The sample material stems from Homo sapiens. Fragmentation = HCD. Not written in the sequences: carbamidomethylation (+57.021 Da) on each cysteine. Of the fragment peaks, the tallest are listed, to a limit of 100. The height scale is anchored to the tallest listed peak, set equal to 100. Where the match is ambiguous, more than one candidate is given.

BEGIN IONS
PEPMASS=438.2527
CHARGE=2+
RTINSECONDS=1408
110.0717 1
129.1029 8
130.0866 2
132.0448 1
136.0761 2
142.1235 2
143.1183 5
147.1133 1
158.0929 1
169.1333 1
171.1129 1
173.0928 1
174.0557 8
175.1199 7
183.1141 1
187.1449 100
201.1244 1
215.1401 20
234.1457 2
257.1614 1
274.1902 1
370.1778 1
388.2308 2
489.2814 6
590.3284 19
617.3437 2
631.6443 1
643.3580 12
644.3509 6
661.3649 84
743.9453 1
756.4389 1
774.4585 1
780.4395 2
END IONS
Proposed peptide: TLATTNVR 0.99
Formula: C36H66N12O13 | Monoisotopic mass: 874.4872 Da | Mass error: +4.1 ppm | Cleavages seen: 7 of 7 | Protein: Probable inactive serine protease 37 (PRSS37, A4D1T9) | Protein positions: 119-126
Marked peaks:
158.0929  y1-NH3
173.0928  int AT
175.1199  y1
187.1449  a2
215.1401  b2
257.1614  y2-NH3
274.1902  y2
388.2308  y3
489.2814  y4
590.3284  y5
643.3580  y6-H2O
661.3649  y6
756.4389  y7-H2O
774.4585  y7